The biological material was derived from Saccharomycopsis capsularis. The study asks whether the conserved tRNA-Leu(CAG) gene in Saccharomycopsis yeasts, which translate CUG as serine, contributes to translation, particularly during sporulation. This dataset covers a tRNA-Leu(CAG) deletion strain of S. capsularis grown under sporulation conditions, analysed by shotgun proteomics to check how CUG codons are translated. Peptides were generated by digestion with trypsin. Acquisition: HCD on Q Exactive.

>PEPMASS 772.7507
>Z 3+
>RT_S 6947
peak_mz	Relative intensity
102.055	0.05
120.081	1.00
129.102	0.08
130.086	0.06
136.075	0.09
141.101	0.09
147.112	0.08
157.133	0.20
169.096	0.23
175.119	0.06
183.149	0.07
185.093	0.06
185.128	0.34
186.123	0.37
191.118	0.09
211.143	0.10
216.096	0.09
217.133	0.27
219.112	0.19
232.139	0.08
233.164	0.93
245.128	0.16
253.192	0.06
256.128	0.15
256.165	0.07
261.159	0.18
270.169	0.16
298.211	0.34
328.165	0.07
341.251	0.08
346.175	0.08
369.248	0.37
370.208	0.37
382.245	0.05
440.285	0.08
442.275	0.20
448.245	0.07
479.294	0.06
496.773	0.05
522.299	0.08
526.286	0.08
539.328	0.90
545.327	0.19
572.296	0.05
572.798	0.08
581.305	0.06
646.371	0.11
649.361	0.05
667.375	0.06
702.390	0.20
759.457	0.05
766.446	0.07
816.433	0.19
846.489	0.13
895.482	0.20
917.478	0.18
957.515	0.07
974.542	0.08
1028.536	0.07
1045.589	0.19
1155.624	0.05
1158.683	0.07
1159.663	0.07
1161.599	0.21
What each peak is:
y1 +R: 175.119
y2 +G: 232.139
y4 +PL: 442.275
y5 +P: 539.328
y5++: 270.169
y6 +Y: 702.390
y7 +N: 816.433
y8 +T: 917.478
y10 +PF: 1161.599
y10++: 581.305
y18++: 1028.536
b2 +FI: 261.159
b10: 1155.624
y5-NH3: 522.299
y10-H2O++: 572.296
y10-NH3++: 572.798
a2: 233.164
internal IP-CO: 183.149
internal PS: 185.093
internal IP: 211.143
internal TN: 216.096
internal PF-CO: 217.133
internal PF: 245.128
internal PFT-H2O: 328.165
internal PFT: 346.175
internal PSK(+57.02): 370.208
internal PLSVE: 526.286
internal PSK(+57.02)PLS: 667.375
immonium E: 102.055
immonium F: 120.081
immonium Y: 136.075
Best hit: FIPSK(+57.02)PLSVEPFTNYPPLGR
Match probability: 0.30
Other candidates: anything else (0.70)
Neutral mass: 2315.230 Da